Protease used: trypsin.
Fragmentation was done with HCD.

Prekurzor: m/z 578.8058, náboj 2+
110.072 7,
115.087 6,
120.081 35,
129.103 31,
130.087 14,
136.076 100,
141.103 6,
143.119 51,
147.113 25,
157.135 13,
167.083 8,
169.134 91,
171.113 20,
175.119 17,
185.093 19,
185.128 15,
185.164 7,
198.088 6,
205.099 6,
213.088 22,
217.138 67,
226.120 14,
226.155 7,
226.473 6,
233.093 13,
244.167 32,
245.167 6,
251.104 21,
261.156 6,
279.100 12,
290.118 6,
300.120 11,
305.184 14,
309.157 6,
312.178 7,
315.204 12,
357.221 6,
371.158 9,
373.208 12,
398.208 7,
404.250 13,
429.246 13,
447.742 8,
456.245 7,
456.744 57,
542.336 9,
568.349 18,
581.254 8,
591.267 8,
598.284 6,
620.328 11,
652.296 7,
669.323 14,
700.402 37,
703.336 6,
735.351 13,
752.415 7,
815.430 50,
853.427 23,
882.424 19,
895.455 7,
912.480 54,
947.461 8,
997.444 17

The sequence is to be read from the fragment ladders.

With m/z 578.8058 and charge 2+, the precursor has a neutral mass of 1155.597 Da.

We read the y series from the C-terminus, starting from water plus a proton (19.018):
y1 147.113: +128.095 = K
y2 244.167: +97.054 = P
y3 315.204: +71.037 = A
y4 429.246: +114.042 = N
y5 542.336: +113.090 = L/I
y7 700.402: +158.066 = perhaps A + S, or G + T (order unknown)
y8 815.430: +115.028 = D
y9 912.480: +97.050 = P
End of the y ladder to MH+: 244.12 = perhaps F + P, or L/I + M (order unknown)

Sequence with mass gaps: (244.12 Da)PD(158.066 Da)LNAPK. Any L could be I.

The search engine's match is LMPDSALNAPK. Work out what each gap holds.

244.12: LM, 244.125 by calculation
158.066: SA, 158.069 by calculation
Total: 1155.596 Da calculated, 1155.597 Da from the precursor.

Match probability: 99%
Marked peaks: 217.138 a2, 456.744 y9^2+, 912.480 y9, 815.430 y8, 700.402 y7, 244.167 y2, 129.103 y1-H2O, 147.113 y1, 130.087 y1-NH3, 429.246 y4, 315.204 y3, 300.120 int(PDS), 542.336 y5, 371.158 int(PDSA), 447.742 y9-H2O^2+, 226.155 y2-H2O, 895.455 y9-NH3, 598.284 int(PDSALN)